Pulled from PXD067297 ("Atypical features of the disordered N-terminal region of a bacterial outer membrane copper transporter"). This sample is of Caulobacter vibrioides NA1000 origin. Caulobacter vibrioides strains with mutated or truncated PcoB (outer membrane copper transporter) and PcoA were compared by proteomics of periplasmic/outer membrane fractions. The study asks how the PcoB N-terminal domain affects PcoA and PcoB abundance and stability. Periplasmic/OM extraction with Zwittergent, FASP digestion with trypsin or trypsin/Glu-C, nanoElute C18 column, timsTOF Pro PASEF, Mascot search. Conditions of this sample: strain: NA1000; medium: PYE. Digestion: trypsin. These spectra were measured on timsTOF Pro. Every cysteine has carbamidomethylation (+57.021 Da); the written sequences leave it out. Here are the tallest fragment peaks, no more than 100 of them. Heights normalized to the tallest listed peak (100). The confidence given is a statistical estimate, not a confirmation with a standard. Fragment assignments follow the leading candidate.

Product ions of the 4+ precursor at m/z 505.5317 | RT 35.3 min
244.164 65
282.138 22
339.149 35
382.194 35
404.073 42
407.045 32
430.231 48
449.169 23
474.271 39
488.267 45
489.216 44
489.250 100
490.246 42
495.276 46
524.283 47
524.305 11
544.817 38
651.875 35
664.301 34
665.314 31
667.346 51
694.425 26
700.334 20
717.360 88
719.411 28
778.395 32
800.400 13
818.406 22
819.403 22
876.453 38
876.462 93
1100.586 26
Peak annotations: 244.164 y(2) +PK, 489.250 y(4) +NM, 717.360 y(6) +DI, 818.406 y(7) +T, 876.462 b(8), 488.267 b(9)++ +V, 544.817 b(10)++ +I, 651.875 b(12)++ +IT, 700.334 y(6)-NH3, 800.400 y(7)-H2O, 430.231 b(8)-NH3++, 819.403 y(7) isotope
Putative peptide: VLSAHRPDVIITDINMPK
Probability correct: 0.90
PTMs: none
Monoisotopic mass: 2018.0983 Da
Matched intensity: 46%
Cleavages seen: 7 of 17
Protein: Chemotaxis receiver domain protein cheYI (cheYI, A0A0H3C4N9)
Location: 41-58
Peptide ends: one end was not made by the enzyme